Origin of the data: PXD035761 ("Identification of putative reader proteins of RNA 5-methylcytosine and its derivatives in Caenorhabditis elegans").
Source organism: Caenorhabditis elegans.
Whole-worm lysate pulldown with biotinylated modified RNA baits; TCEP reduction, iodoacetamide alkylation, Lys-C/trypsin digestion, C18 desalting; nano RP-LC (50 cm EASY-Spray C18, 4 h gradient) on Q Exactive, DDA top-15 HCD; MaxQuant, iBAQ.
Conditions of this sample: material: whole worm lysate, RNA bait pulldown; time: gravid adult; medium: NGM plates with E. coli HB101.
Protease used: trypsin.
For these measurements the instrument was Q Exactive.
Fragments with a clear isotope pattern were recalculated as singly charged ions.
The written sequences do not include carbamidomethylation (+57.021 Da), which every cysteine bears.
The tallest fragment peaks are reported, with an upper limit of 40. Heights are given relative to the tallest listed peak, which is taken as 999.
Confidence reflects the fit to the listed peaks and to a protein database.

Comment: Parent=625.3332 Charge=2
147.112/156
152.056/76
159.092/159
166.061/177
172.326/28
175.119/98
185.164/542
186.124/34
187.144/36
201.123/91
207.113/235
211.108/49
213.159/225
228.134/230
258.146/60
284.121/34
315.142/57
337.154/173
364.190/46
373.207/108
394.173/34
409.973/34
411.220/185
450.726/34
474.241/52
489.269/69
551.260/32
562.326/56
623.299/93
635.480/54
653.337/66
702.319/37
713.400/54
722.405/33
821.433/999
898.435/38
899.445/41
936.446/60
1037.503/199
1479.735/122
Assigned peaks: 175.12 = y_1; 185.16 = a_2; 201.12 = internal VT; 213.16 = b_2; 284.12 = internal DPA; 411.22 = y_7²⁺; 653.34 = y_5; 821.43 = y_7; 936.45 = y_8; 1037.50 = y_9
Sequence: LVTDPAFMVTR [very strong, 99%]
Formula: C56H92N14O16S
Calculated monoisotopic mass: 1248.6536 Da
Precursor mass error: -1.4 ppm
Explained intensity: 51%
Bond coverage: 5 of 10
Protein match: U3 small nucleolar ribonucleoprotein protein imp3 (C48B6.2, O01513)
Taxon: Caenorhabditis elegans
Observed mass: 1248.652 Da
Order not shown by the fragments: L1-V2, P5-A6, F7-T10